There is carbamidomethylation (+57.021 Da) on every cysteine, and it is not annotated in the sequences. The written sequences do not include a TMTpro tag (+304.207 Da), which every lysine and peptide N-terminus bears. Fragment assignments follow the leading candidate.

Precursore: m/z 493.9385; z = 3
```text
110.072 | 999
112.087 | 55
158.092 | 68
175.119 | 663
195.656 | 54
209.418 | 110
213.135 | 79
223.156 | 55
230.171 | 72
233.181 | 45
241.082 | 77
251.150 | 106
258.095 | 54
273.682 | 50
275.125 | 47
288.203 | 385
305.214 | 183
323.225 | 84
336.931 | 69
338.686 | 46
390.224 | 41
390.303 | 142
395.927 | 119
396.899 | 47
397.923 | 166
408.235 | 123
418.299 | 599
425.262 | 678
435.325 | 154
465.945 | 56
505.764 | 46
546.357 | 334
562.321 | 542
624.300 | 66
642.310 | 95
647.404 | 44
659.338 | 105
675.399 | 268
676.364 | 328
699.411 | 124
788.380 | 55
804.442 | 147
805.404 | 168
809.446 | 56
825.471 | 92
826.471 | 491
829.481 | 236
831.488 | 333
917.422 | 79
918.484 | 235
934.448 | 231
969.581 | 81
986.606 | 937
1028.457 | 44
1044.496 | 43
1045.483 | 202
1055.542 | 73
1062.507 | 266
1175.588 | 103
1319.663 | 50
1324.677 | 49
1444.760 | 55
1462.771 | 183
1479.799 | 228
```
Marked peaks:
- 175.12: y1
- 288.20: y2
- 425.26: y3
- 213.14: y3²⁺
- 562.32: y4
- 676.36: y5
- 338.69: y5²⁺
- 805.40: y6
- 934.45: y7
- 1062.51: y8
- 418.30: b1
- 546.36: b2
- 675.40: b3
- 804.44: b4
- 918.48: b5
- 1055.54: b6
- 158.09: y1-NH3
- 408.24: y3-NH3
- 659.34: y5-NH3
- 788.38: y6-NH3
- 917.42: y7-NH3
- 1044.50: y8-H2O
- 1045.48: y8-NH3
- 390.30: a1
- 647.40: a3
- 1479.80: precursor
- 223.16: HL-CO internal
- 251.15: HL internal
- 275.13: HH internal
- 110.07: Imm-H
- 112.09: Imm-R-NH3
- 305.21: cleaved tag
Plausible peptides:
1. LQEENHHLR (confidence 99%)
PTMs: only the fixed ones
Molecular formula: C57[13C]7H103N19[15N]2O19
Calculated monoisotopic mass: 1478.7915 Da
Mass error: +1.5 ppm
Intensity explained: 64%
Bonds covered: 8 of 8
Protein: RUN and FYVE domain-containing protein 2 (RUFY2, A0A9F2NAF7)
Taxon: Python bivittatus
Precursor neutral mass: 1478.794 Da

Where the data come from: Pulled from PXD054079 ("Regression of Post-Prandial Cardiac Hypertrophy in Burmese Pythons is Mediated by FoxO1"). The sample comes from Python bivittatus. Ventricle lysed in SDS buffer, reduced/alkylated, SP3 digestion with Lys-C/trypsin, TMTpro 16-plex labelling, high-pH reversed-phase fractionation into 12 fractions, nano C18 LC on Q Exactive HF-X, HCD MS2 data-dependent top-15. Digestion protease: trypsin. The experiment used Q Exactive HF-X as its mass spectrometer. Note that fragments of known charge are reported as if singly charged.